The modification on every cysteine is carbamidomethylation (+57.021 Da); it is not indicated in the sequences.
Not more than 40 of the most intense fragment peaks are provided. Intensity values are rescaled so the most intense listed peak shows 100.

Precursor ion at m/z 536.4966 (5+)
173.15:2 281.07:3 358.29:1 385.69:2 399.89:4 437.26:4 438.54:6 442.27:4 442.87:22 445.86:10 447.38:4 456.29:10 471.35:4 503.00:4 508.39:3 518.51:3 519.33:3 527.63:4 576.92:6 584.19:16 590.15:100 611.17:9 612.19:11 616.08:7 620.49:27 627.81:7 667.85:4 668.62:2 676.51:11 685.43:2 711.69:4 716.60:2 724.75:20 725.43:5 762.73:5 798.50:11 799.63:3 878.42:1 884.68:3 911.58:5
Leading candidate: SLINKEILPFTAQAFDPKKDQFK 0.90
Modifications: none; Elemental formula: C125H196N30O35; Monoisotopic mass: 2677.4479 Da; Precursor mass error: -0.5 ppm; Taxon: Staphylococcus aureus; Order taken from the database: S1-E6, P9-F10, T11-A12, F15-D16, P17-K23
Peaks accounted for: y15^3 at 590.15, y15-H2O^3 at 584.19, y11^2 at 676.51, b7 at 798.50, y10^2 at 612.19, b8^2 at 456.29, y7^2 at 445.86, y9^2 at 576.92, b8 at 911.58, y13^2 at 762.73, b7^2 at 399.89, b7 iso1 at 799.63, y15^2 at 884.68, b6 at 685.43, a2 at 173.15

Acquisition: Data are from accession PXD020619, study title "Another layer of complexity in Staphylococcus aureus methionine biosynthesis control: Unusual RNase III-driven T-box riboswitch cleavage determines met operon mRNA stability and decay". The origin of the sample is Staphylococcus aureus subsp. aureus str. Newman. Recorded for this sample: strain: Newman; material: cells; medium: chemically defined medium without methionine; treatment: methionine addition after methionine deprivation; dose: 10 mM methionine. Proteins were proteolysed with trypsin. Fragment m/z values are accurate only to about 0.5.